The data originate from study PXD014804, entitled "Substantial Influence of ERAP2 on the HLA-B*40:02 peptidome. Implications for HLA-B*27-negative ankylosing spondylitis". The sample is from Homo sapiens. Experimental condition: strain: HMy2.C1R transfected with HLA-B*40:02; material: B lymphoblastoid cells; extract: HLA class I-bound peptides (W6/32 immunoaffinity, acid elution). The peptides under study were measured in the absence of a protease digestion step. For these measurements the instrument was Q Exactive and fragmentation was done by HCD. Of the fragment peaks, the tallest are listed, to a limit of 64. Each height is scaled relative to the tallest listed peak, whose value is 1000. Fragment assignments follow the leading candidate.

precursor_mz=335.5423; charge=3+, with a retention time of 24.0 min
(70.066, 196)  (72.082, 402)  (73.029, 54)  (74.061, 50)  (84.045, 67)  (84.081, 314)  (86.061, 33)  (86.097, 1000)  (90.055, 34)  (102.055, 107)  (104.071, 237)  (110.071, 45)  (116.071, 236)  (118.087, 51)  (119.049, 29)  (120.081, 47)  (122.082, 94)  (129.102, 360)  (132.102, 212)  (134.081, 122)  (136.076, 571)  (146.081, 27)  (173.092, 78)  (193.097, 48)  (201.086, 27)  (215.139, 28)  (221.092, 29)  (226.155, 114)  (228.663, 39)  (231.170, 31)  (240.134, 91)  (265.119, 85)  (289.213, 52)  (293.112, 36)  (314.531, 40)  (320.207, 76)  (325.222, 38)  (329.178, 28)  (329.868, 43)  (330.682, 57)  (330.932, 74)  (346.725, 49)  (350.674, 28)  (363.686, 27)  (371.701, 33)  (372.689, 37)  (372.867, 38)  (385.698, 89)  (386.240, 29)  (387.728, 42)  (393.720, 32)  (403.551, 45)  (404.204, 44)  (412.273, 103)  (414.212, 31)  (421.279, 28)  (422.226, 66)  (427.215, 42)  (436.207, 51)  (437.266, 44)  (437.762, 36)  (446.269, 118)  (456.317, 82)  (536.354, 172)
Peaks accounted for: 132.102 = y1; 231.170 = y2; 456.317 = y4; 228.663 = y4(2+); 421.279 = y7(2+); 293.112 = b2; 387.728 = b6(2+); 437.266 = b7(2+); 412.273 = y7-H2O(2+); 265.119 = a2; 329.868 = prec-NH3(3+); 226.155 = int(KP); 325.222 = int(PKV); 386.240 = int(EKK); 70.066 = P immonium; 72.082 = V immonium; 84.045 = E-H2O immonium; 84.081 = K-NH3 immonium; 86.097 = L/I immonium; 102.055 = E immonium; 136.076 = Y immonium
Proposed sequence: YEKKPKVL
Certainty: 0.98
Runners-up: none in contention
Modifications: none | Calculated monoisotopic mass: 1003.6066 Da | Mass error: -1.5 ppm | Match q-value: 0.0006 | Protein match: Enhancer of polycomb homolog 1 (EPC1, Q9H2F5) | Measured neutral mass: 1003.605 Da